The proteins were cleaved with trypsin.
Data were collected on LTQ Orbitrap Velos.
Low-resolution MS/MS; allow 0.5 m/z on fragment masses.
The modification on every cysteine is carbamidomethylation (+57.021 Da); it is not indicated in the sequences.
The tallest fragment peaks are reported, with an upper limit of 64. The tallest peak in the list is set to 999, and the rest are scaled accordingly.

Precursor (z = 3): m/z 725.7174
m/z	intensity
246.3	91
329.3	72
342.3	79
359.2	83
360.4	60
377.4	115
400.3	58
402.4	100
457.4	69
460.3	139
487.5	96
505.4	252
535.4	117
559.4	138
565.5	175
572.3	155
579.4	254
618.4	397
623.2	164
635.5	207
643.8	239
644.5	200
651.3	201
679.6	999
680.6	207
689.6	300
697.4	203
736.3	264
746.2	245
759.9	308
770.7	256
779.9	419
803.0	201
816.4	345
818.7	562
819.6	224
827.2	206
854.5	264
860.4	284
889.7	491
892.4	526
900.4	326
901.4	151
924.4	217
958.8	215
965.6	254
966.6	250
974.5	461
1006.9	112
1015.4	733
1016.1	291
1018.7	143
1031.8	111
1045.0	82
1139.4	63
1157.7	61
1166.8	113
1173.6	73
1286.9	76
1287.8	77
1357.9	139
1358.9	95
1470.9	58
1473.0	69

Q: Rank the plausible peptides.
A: IDVEDILCKAEAISLQMVK (99%)

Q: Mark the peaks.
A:
mz,ion
246.3,y2
377.4,y3
505.4,y4
618.4,y5
818.7,y7
889.7,y8
1018.7,y9
689.6,y12++
460.3,y12+++
746.2,y13++
860.4,y15++
924.4,y16++
974.5,y17++
1031.8,y18++
457.4,b4
572.3,b5
958.8,b8
1157.7,b10
579.4,b10++
1286.9,b11
643.8,b11++
1357.9,b12
679.6,b12++
1470.9,b13
736.3,b13++
779.9,b14++
900.4,b16++
1015.4,b18++
359.2,y3-H2O
487.5,y4-H2O
1473.0,y13-H2O
827.2,b15-H2O++
819.6,y7 13C
1287.8,b11 13C
1358.9,b12 13C